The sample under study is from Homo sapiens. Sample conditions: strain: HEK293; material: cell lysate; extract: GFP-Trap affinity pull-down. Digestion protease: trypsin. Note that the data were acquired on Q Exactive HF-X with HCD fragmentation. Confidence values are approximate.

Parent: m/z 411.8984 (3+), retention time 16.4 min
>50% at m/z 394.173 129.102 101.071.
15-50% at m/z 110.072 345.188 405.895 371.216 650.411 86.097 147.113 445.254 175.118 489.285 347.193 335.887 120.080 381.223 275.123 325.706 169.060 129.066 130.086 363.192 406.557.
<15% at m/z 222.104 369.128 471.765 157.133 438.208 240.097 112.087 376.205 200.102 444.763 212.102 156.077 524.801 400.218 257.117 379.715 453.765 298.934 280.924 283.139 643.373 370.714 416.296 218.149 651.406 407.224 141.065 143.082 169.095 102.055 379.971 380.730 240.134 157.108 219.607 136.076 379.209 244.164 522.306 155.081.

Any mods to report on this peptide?
Negative.

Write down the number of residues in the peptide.
11 residues long.

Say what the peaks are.
- 147.113: y1
- 416.296: y3
- 650.411: y5
- 325.706: y5^2+
- 453.765: y7^2+
- 489.285: y8^2+
- 524.801: y9^2+
- 129.102: y1-H2O
- 130.086: y1-NH3
- 381.223: y6-NH3^2+
- 445.254: y7-NH3^2+
- 169.060: b2-NH3
- 240.097: b3-NH3
- 438.208: b5-H2O
- 101.071: a1
- 405.895: parent-H2O^3+
- 200.102: GAA internal
- 86.097: imm. L/I
- 110.072: imm. H
- 112.087: imm. R-NH3

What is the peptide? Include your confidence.
QGAAQQPHLRK (confidence 0.99)

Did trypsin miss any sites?
Yes; the enzyme missed 1, after R10.

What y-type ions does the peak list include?
y1, y3, y5, y7, y8 and y9.

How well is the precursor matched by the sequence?
Calculated m/z 411.8985 implies an error of -0.3 ppm.

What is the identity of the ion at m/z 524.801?
The identity of the m/z 524.801 peak is y9^2+: the last 9 residues (AAQQPHLRK), charge 2+.